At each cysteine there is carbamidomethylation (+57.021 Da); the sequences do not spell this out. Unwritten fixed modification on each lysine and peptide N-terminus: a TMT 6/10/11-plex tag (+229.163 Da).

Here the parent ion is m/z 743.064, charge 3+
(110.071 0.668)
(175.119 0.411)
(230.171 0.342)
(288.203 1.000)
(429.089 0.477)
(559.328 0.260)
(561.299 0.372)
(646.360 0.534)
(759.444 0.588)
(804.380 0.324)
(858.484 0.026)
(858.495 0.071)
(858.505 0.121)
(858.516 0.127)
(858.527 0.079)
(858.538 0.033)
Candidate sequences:
1. LTDSIVSEVLHGADGTDIR (strong)
Elemental formula: C92[13C]4H160N25[15N]O34
Theoretical neutral mass: 2226.1695 Da
Matched intensity: 85%
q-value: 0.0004
Organism: Cyprinodon variegatus
Precursor neutral mass: 2226.170 Da
Order not shown by the fragments: L1-D3, S7-H11, G12-D14, G15-D17
Fragment matches:
110.071  imm H
175.119  y1
230.171  intact tag
288.203  y2
559.328  b3
561.299  y5
646.360  b4
759.444  b5
804.380  y8
858.516  b6

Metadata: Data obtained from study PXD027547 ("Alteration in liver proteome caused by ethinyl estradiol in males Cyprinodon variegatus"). The sample was taken from Cyprinodon variegatus. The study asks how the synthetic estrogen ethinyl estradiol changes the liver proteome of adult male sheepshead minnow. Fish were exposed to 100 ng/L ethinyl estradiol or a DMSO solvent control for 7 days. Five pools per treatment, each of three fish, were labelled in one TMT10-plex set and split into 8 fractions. Recorded for this sample: run type: fraction series; material: liver; sex: male; TMT mix: 5 ethinyl estradiol 100 ng/L pools and 5 solvent control (DMSO) pools; time: 7 days exposure. Digestion protease: trypsin. Instrument: LTQ Orbitrap Elite.